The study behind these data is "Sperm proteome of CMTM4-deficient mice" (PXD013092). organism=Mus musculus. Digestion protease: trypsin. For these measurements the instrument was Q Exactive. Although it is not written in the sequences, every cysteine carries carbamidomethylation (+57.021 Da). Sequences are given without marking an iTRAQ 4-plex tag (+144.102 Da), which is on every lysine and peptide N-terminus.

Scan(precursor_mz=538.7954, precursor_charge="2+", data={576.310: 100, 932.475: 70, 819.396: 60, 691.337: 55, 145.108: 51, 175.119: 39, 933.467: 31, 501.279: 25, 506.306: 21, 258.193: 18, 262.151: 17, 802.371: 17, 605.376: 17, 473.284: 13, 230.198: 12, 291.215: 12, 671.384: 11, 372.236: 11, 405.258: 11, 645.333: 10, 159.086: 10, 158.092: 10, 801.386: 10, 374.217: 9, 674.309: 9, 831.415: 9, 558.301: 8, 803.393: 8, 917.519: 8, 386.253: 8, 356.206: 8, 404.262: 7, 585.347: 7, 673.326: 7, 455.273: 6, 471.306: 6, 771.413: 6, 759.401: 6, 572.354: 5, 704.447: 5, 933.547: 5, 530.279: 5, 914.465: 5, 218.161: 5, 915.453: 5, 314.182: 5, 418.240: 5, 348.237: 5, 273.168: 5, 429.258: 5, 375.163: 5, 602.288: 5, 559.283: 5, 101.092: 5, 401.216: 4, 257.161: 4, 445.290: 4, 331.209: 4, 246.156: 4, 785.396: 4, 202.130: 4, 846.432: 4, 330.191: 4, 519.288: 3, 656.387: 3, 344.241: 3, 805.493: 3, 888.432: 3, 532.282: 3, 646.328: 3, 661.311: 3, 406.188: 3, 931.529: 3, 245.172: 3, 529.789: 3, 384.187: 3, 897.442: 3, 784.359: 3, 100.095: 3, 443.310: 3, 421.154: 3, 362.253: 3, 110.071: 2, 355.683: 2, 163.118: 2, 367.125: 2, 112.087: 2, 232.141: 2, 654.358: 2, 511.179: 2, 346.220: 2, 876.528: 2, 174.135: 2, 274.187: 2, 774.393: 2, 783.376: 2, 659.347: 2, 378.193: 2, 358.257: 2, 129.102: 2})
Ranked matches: {"IQN(+0.98)GTSGVR": 0.99}
PTMs: deamidation on N3
Calculated mass: 1075.5744 Da
Mass error: +1.7 ppm
Intensity explained: 52%
Backbone bonds with an ion: 8 of 8
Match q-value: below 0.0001
Protein match: Heterogeneous nuclear ribonucleoprotein H2 (Hnrnph2, P70333)
Residues: 36-44
Protein's organism: Mus musculus
Observed mass: 1075.576 Da
Order not fixed by the main ion series: none
Ion assignments:
- immonium R-NH3, 112.09
- whole tag, 145.11
- y1-NH3+, 158.09
- y1+, 175.12
- a1+, 230.20
- y2-NH3+, 257.16
- b1+, 258.19
- y2+, 274.19
- y3-NH3+, 314.18
- y3+, 331.21
- a2+, 358.26
- b2+, 386.25
- y4-NH3+, 401.22
- y4+, 418.24
- a3+, 473.28
- b3+, 501.28
- y5+, 519.29
- p-H2O++, 529.79
- p-NH3++, 530.28
- b4+, 558.30
- y6-NH3+, 559.28
- y6+, 576.31
- b5+, 659.35
- y7-H2O+, 673.33
- y7-NH3+, 674.31
- y7+, 691.34
- b7-H2O+, 785.40
- y8-H2O+, 801.39
- y8-NH3+, 802.37
- y8+, 819.40